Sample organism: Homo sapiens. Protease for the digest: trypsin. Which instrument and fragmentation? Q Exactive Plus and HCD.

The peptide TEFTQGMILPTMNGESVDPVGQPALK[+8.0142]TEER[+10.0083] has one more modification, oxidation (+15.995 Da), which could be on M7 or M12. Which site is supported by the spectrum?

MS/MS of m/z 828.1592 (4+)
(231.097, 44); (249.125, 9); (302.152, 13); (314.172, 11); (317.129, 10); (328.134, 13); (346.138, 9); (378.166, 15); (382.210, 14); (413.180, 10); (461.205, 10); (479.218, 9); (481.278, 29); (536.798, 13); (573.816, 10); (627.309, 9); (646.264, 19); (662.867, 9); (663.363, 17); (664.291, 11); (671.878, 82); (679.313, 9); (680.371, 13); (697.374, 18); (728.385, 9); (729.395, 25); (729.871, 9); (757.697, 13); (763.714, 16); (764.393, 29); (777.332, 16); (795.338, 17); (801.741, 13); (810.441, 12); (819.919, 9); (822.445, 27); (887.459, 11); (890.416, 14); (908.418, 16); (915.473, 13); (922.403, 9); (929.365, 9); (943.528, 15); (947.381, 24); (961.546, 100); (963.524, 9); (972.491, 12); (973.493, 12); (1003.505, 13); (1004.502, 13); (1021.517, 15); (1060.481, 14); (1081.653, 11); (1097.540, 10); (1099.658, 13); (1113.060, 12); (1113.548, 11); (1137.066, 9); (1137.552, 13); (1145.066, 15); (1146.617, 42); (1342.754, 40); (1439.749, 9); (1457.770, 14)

The modification is on M12: TEFTQGMILPTM[+15.9949]NGESVDPVGQPALK[+8.0142]TEER[+10.0083]. Take y_21+++ at 763.714, b_7 at 795.338 and b_8 at 908.418: this evidence fits M12 and not M7.

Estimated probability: 0.98
Peaks accounted for:
314.17,y_2
680.37,y_5
961.55,y_8
481.28,y_8++
1146.62,y_10
573.82,y_10++
1342.75,y_12
671.88,y_12++
1457.77,y_13
729.40,y_13++
822.45,y_15++
915.47,y_17++
972.49,y_18++
1145.07,y_21++
763.71,y_21+++
231.10,b_2
378.17,b_3
479.22,b_4
664.29,b_6
795.34,b_7
908.42,b_8
1021.52,b_9
943.53,y_8-H2O
536.80,y_9-NH3++
662.87,y_12-H2O++
663.36,y_12-NH3++
1439.75,y_13-H2O
1113.06,y_21-CH4SO++
461.21,b_4-H2O
777.33,b_7-H2O
890.42,b_8-H2O
1003.51,b_9-H2O
249.13,int. FT
302.15,int. GMI
317.13,int. QGM
382.21,int. PVGQ
1004.50,b_9-H2O 13C